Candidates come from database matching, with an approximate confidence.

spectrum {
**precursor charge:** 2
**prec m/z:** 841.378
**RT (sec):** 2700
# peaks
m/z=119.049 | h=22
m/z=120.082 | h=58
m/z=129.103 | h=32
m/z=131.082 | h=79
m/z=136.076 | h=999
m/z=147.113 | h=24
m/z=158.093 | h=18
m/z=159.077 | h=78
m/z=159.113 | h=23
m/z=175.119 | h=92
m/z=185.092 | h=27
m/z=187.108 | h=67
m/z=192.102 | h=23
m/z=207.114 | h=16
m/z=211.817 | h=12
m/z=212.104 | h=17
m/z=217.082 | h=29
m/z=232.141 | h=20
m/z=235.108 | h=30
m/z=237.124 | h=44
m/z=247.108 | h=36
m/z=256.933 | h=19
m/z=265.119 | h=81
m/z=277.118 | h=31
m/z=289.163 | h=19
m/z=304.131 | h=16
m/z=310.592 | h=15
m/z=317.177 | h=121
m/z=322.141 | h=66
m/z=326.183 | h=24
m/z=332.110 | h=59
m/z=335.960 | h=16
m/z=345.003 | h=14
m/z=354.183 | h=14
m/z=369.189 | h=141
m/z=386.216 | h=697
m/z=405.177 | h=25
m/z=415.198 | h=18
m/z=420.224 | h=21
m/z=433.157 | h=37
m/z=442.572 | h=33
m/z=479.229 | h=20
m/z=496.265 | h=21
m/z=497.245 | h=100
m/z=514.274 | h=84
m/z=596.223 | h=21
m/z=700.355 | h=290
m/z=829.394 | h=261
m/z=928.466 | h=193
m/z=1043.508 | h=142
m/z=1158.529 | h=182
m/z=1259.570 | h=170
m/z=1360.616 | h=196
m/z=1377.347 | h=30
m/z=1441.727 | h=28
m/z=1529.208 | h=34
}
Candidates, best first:
* SAYTTDDVEWQPGGR (prob. 99%)
Formula: C72H104N20O27
Monoisotopic mass: 1680.7380 Da
Cleavages seen: 12 of 14
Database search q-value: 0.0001
Protein match: Transposase IS4-like domain-containing protein (HMPREF9195_00039, A0AA87TFX9)
Protein positions: 253-267
Measured neutral mass: 1680.741 Da
Residues whose order the peaks leave open: S1-A2
Interpreted peaks: 136.076 immonium Y; 386.216 y4; 700.355 y6; 829.394 y7; 1360.616 y12; 928.466 y8; 1158.529 y10; 1259.570 y11; 369.189 y4-NH3; 497.245 y5-NH3; 175.119 y1; 514.274 y5; 265.119 internal YT; 131.082 a2; 159.077 b2; 322.141 b3; 332.110 internal TDD; 237.124 internal YT-CO; 433.157 internal TTDD; 247.108 internal YT-H2O; 235.108 internal AY; 217.082 internal TD; 405.177 b4-H2O; 232.141 y2; 289.163 y3; 158.093 y1-NH3; 415.198 y7²⁺; 212.104 internal PGG; 207.114 internal AY-CO; 304.131 b3-H2O

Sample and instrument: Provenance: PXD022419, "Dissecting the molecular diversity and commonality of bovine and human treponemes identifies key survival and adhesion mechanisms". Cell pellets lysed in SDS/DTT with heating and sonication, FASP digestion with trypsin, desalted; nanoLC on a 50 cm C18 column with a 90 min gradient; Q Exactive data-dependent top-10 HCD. Sample conditions: organism: Treponema sp. T19; material: cell pellet. Protein digestion was performed with trypsin. The mass spectrometer used for acquisition was Q Exactive.